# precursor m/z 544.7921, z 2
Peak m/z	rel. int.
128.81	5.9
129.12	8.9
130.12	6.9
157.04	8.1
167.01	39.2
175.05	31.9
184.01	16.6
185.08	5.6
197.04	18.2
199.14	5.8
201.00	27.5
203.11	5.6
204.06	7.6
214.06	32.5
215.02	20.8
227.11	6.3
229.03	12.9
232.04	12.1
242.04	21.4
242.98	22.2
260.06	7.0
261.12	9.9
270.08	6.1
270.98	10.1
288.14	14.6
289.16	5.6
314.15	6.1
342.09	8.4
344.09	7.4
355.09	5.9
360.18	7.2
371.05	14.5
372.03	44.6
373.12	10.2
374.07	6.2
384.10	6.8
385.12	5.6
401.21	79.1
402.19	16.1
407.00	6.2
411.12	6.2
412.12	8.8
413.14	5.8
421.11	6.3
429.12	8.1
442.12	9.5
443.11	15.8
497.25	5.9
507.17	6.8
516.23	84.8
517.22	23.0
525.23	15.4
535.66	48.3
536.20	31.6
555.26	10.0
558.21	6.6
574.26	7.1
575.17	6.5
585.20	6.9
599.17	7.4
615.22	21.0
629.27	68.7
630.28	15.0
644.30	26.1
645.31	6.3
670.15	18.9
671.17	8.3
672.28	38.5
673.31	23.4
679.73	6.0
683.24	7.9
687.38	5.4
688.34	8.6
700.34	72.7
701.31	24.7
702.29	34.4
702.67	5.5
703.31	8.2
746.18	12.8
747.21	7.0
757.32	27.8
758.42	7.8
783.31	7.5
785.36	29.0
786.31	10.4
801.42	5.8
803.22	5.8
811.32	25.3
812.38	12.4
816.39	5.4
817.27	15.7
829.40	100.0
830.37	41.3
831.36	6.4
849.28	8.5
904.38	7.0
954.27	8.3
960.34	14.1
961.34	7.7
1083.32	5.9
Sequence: QMEALDLLR - near certain
Modifications: none | Precursor mass error: +0.1 ppm | Bond coverage: 8 of 8 | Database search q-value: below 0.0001 | Residues the ladder does not order: none
Ion assignments:
y1-H2O	157.04
y1	175.05
a2	232.04
b2-H2O	242.04
b2-NH3	242.98
b2	260.06
y2-H2O	270.08
y2	288.14
b3-H2O	371.05
b3-NH3	372.03
b3-NH3 isotope	373.12
y3-NH3	384.10
y3	401.21
y3 isotope	402.19
b4-H2O	442.12
b4-NH3	443.11
y4	516.23
y4 isotope	517.22
precursor-H2O++	535.66
b5-H2O	555.26
y5	629.27
y5 isotope	630.28
b6-H2O	670.15
y6-NH3	683.24
b6	688.34
y6	700.34
y6 isotope	701.31
b7-H2O	783.31
b7	801.42
y7	829.40
y7 isotope	830.37
y8	960.34
y8 isotope	961.34

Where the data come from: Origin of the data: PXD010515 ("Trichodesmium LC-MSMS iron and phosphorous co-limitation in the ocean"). Sample origin: Trichodesmium erythraeum IMS101. Sample conditions: strain: IMS101. enzyme=trypsin. Instrument = Orbitrap Fusion. MS2 resolution: low (0.5 m/z tolerance).